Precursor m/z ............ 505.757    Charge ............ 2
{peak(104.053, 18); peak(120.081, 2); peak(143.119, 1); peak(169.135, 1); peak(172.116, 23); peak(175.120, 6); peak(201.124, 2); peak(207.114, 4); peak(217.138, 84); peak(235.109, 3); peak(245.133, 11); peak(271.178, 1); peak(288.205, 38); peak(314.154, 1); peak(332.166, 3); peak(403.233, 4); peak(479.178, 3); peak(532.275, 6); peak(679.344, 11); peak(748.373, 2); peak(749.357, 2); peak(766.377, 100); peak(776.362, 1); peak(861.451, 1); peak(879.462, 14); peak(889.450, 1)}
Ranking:
1. MISFEDIR - firm, 99%
Modified residues: none
Chemical formula: C44H71N11O14S
Calculated monoisotopic mass: 1009.4903 Da
Matched intensity: 92%
Bond coverage: 7 of 7
Source protein: Nucleotide sugar dehydrogenase (C3Y92_04080, A0A4V0YQI9)
Protein positions: 1-8
Observed mass: 1009.499 Da
Assigned peaks:
imm(M)	104.05
imm(F)	120.08
y1	175.12
int(IS)	201.12
int(SF-CO)	207.11
a2	217.14
int(SF)	235.11
b2	245.13
y2-NH3	271.18
y2	288.21
b3-H2O	314.15
b3	332.17
y3	403.23
int(SFED)	479.18
y4	532.28
y5	679.34
y6-H2O	748.37
y6-NH3	749.36
y6	766.38
y7-H2O	861.45
y7	879.46

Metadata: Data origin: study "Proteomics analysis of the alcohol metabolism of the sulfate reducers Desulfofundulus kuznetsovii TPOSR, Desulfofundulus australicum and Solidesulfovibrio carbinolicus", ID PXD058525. Experimental condition: material: cells; genotype: wild type; treatment: electron donor: methanol; dose: 20 mM; medium: sulfate basal medium with cobalt and vitamin B12; time: mid-exponential phase. Proteolysis: trypsin. The fragmentation method was HCD, and the measurements were made on Orbitrap Exploris 480.